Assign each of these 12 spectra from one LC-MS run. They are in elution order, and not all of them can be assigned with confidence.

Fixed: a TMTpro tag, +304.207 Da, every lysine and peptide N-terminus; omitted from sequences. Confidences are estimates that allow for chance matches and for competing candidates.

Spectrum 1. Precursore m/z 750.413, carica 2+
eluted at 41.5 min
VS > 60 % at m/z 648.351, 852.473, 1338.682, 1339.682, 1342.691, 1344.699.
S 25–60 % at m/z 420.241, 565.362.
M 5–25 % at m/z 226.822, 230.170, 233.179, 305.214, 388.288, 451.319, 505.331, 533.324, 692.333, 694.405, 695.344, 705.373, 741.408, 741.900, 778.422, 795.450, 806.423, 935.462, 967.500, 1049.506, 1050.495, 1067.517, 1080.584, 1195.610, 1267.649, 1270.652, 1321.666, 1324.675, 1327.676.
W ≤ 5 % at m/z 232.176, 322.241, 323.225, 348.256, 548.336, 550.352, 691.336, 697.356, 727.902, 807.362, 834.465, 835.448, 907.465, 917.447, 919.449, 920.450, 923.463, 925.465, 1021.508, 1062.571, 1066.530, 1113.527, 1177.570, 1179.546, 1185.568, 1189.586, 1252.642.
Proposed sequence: DLDGTENK
Confidence: about even
Could also be: DIDGTENK [less likely]
Identified fragments for the first candidate:
ion	m/z
y1 +K	451.319
y2 +N	565.362
y3 +E	694.405
y4 +T	795.450
y5 +G	852.473
y6 +D	967.500
y7 +L	1080.584
b1 +D	420.241
b2 +L	533.324
b3 +D	648.351
b4 +G	705.373
b5 +T	806.423
b6 +E	935.462
b7 +N	1049.506
y2-NH3	548.336
y4-NH3	778.422
y5-H2O	834.465
y5-NH3	835.448
y7-H2O	1062.571
b6-H2O	917.447
a2	505.331
a6	907.465
a7	1021.508
prec-H2O++	741.408
prec-NH3++	741.900
intact tag	305.214

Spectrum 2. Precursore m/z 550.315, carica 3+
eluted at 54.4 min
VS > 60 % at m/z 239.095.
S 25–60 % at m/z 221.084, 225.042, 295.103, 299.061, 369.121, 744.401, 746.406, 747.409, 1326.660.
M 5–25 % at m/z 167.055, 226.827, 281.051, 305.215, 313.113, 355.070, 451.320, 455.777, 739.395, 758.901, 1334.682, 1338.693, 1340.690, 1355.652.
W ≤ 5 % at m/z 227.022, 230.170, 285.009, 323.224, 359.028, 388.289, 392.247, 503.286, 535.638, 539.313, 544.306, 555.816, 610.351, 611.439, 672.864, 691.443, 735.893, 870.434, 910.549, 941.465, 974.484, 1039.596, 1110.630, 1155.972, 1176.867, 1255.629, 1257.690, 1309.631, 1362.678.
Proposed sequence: SFAEMATKR
Confidence: highly likely
Could also be: none in contention
Theoretical neutral mass: 1647.9264 Da
Residues whose order the peaks leave open: T7-R9
Identified fragments:
ion	m/z
y5	910.549
y5++	455.777
y6 +E	1039.596
y7 +A	1110.630
y7++	555.816
y8 +F	1257.690
b1 +S	392.247
b2 +F	539.313
b3 +A	610.351
b4 +E	739.395
b5 +M	870.434
b6 +A	941.465
y3-NH3	691.443
prec-H2O+++	544.306
intact tag	305.215

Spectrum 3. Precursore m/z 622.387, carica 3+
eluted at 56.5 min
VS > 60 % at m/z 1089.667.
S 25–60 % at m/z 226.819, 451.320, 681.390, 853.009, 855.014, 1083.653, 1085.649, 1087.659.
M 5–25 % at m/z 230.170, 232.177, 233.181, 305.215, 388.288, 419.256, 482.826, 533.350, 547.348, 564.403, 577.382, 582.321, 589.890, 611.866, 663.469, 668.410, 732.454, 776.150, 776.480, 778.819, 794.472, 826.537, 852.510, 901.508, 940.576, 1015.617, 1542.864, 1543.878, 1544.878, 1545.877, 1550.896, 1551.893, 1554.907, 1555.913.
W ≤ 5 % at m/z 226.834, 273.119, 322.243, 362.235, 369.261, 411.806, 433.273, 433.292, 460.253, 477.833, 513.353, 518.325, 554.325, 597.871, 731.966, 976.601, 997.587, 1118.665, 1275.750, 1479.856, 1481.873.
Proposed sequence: QKVTLVQGIDR
Confidence: highly likely
Could also be: none in contention
Theoretical neutral mass: 1864.1391 Da
Residues whose order the peaks leave open: V6-Q7, I9-R11
Identified fragments:
ion	m/z
y4	460.253
y8	901.508
b1 +Q	433.273
b2++ +K	433.292
b3++ +V	482.826
b4++ +T	533.350
b5++ +L	589.890
b8++ +VQG	731.966
y2-NH3	273.119
intact tag	305.215

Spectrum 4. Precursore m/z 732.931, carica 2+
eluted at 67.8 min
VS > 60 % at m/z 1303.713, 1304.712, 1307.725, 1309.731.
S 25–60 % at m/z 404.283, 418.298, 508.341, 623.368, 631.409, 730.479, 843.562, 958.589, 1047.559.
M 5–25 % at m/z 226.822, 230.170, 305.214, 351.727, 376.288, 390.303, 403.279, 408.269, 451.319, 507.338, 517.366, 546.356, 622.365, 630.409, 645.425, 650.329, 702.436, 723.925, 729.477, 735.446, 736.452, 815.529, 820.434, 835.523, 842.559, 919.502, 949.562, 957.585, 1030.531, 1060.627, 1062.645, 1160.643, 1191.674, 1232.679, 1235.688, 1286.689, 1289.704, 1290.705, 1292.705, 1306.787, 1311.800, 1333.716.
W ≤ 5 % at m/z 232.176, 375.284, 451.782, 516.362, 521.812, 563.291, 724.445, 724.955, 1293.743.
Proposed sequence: IQVGISSAMVR
Confidence: almost certain
Could also be: none in contention
Theoretical neutral mass: 1463.8455 Da
Residues whose order the peaks leave open: G4-I5, S7-A8, V10-R11
Identified fragments:
ion	m/z
y5	563.291
y6 +S	650.329
y8 +GI	820.434
y9 +V	919.502
y10 +Q	1047.559
b1 +I	418.298
b2 +Q	546.356
b3 +V	645.425
b5 +GI	815.529
b8 +SSA	1060.627
b9 +M	1191.674
y10-NH3	1030.531
a1	390.303
prec-H2O++	723.925
intact tag	305.214

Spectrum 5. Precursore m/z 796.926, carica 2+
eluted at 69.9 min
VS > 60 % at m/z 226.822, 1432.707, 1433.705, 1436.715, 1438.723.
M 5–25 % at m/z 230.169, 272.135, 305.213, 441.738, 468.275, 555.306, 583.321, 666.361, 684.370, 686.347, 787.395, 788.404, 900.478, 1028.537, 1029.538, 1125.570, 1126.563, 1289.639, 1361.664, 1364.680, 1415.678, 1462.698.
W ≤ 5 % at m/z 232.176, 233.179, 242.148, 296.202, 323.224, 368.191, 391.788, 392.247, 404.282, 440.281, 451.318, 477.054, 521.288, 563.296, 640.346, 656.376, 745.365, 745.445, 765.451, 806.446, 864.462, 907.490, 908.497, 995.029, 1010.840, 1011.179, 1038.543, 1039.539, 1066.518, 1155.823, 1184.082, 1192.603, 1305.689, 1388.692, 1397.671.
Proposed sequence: YSMTLQYLNR
Confidence: highly likely
Could also be: none in contention
Theoretical neutral mass: 1591.8353 Da
Residues whose order the peaks leave open: Y7-R10
Identified fragments:
ion	m/z
y6	806.446
y7 +T	907.490
y8 +M	1038.543
y9 +S	1125.570
b1 +Y	468.275
b2 +S	555.306
b3 +M	686.347
b4 +T	787.395
b5 +L	900.478
b6 +Q	1028.537
y2-NH3	272.135
a1	440.281
prec-NH3++	788.404
intact tag	305.213
y7 iso1	908.497
y8 iso1	1039.539

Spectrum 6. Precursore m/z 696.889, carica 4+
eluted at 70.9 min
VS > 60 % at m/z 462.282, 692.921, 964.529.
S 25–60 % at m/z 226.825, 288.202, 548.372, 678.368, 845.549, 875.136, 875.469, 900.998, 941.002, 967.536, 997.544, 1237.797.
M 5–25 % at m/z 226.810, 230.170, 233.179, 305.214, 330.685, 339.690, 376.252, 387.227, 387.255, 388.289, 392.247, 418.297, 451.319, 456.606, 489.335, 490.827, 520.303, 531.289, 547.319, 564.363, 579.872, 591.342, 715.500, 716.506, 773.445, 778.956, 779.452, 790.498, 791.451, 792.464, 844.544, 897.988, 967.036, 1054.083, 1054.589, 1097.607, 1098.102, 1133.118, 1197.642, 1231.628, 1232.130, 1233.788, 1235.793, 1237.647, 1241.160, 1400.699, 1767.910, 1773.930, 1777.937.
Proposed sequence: SQASLLSMYDPERLKGPQR
Confidence: highly likely
Could also be: none in contention
Theoretical neutral mass: 2783.5249 Da
Residues whose order the peaks leave open: S7-D10, P11-E12, R13-R19
Identified fragments:
ion	m/z
y7++	579.872
y9++ +PE	692.921
y9+++	462.282
y13++	941.002
y14++ +L	997.544
y15++ +L	1054.083
y16++ +S	1097.607
y17++ +A	1133.118
b1 +S	392.247
b2 +Q	520.303
b3 +A	591.342
b4 +S	678.368
b5 +L	791.451
b10	1400.699
b5-H2O	773.445
intact tag	305.214
y15++ iso1	1054.589
y16++ iso1	1098.102

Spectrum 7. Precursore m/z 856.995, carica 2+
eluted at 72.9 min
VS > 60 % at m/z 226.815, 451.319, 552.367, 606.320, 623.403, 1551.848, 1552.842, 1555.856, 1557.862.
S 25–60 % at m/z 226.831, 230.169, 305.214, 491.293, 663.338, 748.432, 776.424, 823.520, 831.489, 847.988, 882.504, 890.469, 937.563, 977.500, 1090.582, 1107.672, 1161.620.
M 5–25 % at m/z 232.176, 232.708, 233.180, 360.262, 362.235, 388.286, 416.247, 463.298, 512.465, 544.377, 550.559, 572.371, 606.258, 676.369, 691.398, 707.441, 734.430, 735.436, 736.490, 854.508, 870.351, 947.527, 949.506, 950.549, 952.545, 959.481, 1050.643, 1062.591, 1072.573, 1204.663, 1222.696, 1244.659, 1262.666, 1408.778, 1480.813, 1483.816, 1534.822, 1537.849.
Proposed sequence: WDGINSLATK
Confidence: almost certain
Could also be: none in contention
Theoretical neutral mass: 1711.9754 Da
Residues whose order the peaks leave open: none
Identified fragments:
ion	m/z
y1 +K	451.319
y2 +T	552.367
y3 +A	623.403
y4 +L	736.490
y5 +S	823.520
y6 +N	937.563
y7 +I	1050.643
y8 +G	1107.672
y9 +D	1222.696
b1 +W	491.293
b2 +D	606.320
b3 +G	663.338
b4 +I	776.424
b5 +N	890.469
b6 +S	977.500
b7 +L	1090.582
b8 +A	1161.620
b9 +T	1262.666
b6-H2O	959.481
b7-H2O	1072.573
b9-H2O	1244.659
a1	463.298
a4	748.432
a6	949.506
a7	1062.591
prec-H2O++	847.988
intact tag	305.214

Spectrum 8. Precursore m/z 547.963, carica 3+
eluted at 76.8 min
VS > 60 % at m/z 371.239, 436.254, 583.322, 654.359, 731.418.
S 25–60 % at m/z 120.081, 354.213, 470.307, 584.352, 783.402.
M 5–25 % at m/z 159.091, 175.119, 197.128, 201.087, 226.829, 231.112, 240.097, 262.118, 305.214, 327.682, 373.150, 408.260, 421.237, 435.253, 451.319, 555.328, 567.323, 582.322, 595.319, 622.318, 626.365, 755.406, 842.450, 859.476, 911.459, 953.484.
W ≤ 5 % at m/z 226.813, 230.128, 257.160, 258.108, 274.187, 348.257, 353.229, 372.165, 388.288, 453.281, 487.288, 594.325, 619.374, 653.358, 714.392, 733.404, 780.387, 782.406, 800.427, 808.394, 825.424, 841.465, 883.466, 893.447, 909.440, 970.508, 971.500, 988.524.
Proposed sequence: MFAEQFNVPVR
Confidence: almost certain
Could also be: none in contention
Theoretical neutral mass: 1640.8669 Da
Residues whose order the peaks leave open: none
Identified fragments:
ion	m/z
y1 +R	175.119
y2 +V	274.187
y3 +P	371.239
y4 +V	470.307
y5 +N	584.352
y6 +F	731.418
y7 +Q	859.476
y8 +E	988.524
b1 +M	436.254
b2 +F	583.322
b3 +A	654.359
b4 +E	783.402
b5 +Q	911.459
y2-NH3	257.160
y3-H2O	353.229
y3-NH3	354.213
y4-NH3	453.281
y5-NH3	567.323
y6-NH3	714.392
y7-NH3	842.450
y8-H2O	970.508
y8-NH3	971.500
b5-H2O	893.447
a1	408.260
a2	555.328
a3	626.365
a4	755.406
a5	883.466
internal VP	197.128
internal AE	201.087
internal EQ-H2O	240.097
internal EQ	258.108
internal FN	262.118
immonium F	120.081
intact tag	305.214

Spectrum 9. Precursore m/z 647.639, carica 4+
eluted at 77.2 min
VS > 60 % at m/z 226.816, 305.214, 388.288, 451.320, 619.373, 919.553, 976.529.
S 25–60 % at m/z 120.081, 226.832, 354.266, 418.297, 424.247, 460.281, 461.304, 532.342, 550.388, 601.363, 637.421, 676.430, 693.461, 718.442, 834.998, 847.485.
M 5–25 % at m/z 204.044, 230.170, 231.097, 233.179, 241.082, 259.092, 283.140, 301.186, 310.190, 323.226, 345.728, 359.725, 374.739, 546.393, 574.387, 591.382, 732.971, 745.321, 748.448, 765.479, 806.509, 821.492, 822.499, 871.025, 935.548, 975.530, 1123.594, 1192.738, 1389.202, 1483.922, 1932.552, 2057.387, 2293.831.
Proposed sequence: INSVEEFIKPGQSVK
Confidence: almost certain
Could also be: none in contention
Theoretical neutral mass: 2586.5203 Da
Residues whose order the peaks leave open: none
Identified fragments:
ion	m/z
y1 +K	451.320
y2 +V	550.388
y3 +S	637.421
y4 +Q	765.479
y5 +G	822.499
y6 +P	919.553
y6++	460.281
y7++ +K	676.430
y8++ +I	732.971
y9++ +F	806.509
y10++ +E	871.025
y11++ +E	935.548
b1 +I	418.297
b2 +N	532.342
b3 +S	619.373
b4 +V	718.442
b5 +E	847.485
b6 +E	976.529
b7 +F	1123.594
b9++ +IK	834.998
y4-NH3	748.448
b3-H2O	601.363
a3	591.382
internal EE-CO	231.097
internal EE-H2O	241.082
internal EE	259.092
internal PGQ	283.140
internal IK	546.393
internal FIK	693.461
immonium F	120.081
intact tag	305.214

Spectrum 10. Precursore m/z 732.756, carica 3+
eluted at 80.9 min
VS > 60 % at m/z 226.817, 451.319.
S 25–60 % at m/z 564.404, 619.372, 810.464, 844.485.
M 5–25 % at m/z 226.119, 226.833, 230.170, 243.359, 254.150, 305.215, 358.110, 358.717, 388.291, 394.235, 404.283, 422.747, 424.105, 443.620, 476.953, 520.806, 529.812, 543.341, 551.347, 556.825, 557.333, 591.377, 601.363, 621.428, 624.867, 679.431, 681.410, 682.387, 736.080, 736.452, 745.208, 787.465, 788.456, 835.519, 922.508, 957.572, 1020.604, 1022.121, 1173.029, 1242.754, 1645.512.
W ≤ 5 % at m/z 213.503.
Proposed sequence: VAGSPAGITALQM(+15.99)DIK
Confidence: almost certain
Could also be: none in contention
Theoretical neutral mass: 2195.2481 Da
Residues whose order the peaks leave open: A2-S4, P5-A6, T9-M13
Identified fragments:
ion	m/z
y1 +K	451.319
y2 +I	564.404
y3 +D	679.431
b1 +V	404.283
b4 +AGS	619.372
b6 +PA	787.465
b7 +G	844.485
b8 +I	957.572
b4-H2O	601.363
a4	591.377
internal PAG	226.119
intact tag	305.215

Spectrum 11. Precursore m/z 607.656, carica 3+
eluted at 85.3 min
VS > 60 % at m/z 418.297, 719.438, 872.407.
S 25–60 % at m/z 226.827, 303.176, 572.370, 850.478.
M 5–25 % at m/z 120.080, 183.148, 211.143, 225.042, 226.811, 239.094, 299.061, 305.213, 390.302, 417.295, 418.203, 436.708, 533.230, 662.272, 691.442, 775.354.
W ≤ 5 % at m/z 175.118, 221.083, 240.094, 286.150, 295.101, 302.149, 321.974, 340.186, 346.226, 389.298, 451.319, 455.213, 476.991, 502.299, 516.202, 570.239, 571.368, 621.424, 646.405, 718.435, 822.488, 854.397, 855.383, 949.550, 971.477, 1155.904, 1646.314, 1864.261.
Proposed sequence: IPGFMVPLEDDQR
Confidence: almost certain
Could also be: none in contention
Theoretical neutral mass: 1819.9463 Da
Residues whose order the peaks leave open: P2-G3
Identified fragments:
ion	m/z
y1 +R	175.118
y2 +Q	303.176
y3 +D	418.203
y4 +D	533.230
y5 +E	662.272
y6 +L	775.354
y7 +P	872.407
y7++	436.708
y8 +V	971.477
b1 +I	418.297
b3 +PG	572.370
b4 +F	719.438
b5 +M	850.478
b6 +V	949.550
y2-NH3	286.150
y4-NH3	516.202
y7-H2O	854.397
y7-NH3	855.383
a1	390.302
a4	691.442
a5	822.488
internal PL-CO	183.148
internal PL	211.143
internal PGF	302.149
internal PLE	340.186
internal PLED	455.213
internal PLEDD	570.239
immonium F	120.080
intact tag	305.213

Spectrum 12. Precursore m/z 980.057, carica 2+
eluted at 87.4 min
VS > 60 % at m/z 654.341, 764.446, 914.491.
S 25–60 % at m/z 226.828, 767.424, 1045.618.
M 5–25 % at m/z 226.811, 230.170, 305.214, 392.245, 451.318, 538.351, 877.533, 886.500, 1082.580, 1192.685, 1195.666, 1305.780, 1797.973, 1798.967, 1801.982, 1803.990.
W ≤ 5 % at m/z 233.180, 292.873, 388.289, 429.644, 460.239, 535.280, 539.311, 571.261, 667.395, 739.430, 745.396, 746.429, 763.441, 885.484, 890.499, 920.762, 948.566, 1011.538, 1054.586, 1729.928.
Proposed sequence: SFDLFPALPESK
Confidence: almost certain
Could also be: none in contention
Theoretical neutral mass: 1958.1010 Da
Residues whose order the peaks leave open: none
Identified fragments:
ion	m/z
y1 +K	451.318
y2 +S	538.351
y3 +E	667.395
y4 +P	764.446
y5 +L	877.533
y6 +A	948.566
y7 +P	1045.618
y8 +F	1192.685
y9 +L	1305.780
b1 +S	392.245
b2 +F	539.311
b3 +D	654.341
b4 +L	767.424
b5 +F	914.491
b6 +P	1011.538
b7 +A	1082.580
b8 +L	1195.666
y4-H2O	746.429
a4	739.430
a5	886.500
a7	1054.586
intact tag	305.214

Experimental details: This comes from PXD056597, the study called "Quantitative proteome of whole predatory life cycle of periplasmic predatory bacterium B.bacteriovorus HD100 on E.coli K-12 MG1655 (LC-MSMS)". Sample organism: Bdellovibrio bacteriovorus HD100. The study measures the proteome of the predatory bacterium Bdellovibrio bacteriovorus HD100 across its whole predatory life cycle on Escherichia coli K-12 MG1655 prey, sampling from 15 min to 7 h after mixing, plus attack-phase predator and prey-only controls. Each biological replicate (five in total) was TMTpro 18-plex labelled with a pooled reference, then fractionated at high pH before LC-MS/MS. Protease: trypsin. Instrument: Orbitrap Fusion Lumos.